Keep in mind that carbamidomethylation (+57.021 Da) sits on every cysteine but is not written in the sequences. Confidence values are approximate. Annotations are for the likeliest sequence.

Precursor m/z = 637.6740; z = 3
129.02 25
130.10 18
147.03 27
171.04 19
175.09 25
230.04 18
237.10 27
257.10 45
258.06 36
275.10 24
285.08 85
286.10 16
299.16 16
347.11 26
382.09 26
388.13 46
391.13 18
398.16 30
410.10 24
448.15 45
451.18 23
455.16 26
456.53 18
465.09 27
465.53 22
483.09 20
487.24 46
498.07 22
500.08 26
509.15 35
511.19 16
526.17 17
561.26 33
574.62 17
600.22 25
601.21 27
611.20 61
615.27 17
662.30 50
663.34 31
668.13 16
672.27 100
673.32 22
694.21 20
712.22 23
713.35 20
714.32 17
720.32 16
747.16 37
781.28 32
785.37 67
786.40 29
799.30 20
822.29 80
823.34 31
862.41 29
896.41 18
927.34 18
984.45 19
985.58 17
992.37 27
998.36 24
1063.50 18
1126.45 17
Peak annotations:
- 672.27: y6
- 285.08: b2
- 785.37: y7
- 611.20: b5
- 487.24: y4
- 388.13: y3
- 257.10: a2 or y2-H2O
- 781.28: b7-H2O
- 786.40: y7 M+1
- 465.09: b4-H2O
- 147.03: y1
- 455.16: a4 or b8-H2O^2
- 382.09: b3
- 129.02: y1-H2O
- 600.22: y11^2
- 275.10: y2
- 998.36: b9
- 712.22: b6
- 673.32: y6 M+1
- 799.30: b7
- 483.09: b4
- 694.21: b6-H2O
- 984.45: y9
- 896.41: y8-NH3
- 927.34: b8
- 1126.45: b10
- 615.27: y5
Rank 1: HFPTQTSQAQLGQVIQK
Certainty: firm, 99%
Elemental formula: C84H135N25O26
Theoretical neutral mass: 1910.0010 Da
Explained intensity: 49%
Bonds covered: 15 of 16
Protein match: Bifunctional protein FolD (folD, Q10X46)
Location: 68-84
Observed mass: 1910.000 Da

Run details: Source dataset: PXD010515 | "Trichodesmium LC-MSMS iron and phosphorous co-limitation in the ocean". Origin (species): Trichodesmium erythraeum IMS101. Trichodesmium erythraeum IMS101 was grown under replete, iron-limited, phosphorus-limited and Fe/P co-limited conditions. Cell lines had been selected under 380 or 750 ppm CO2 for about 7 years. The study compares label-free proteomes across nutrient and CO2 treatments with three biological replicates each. For digestion, trypsin was used. Mass spectrometer used: Orbitrap Fusion. MS2 resolution: low (0.5 m/z tolerance).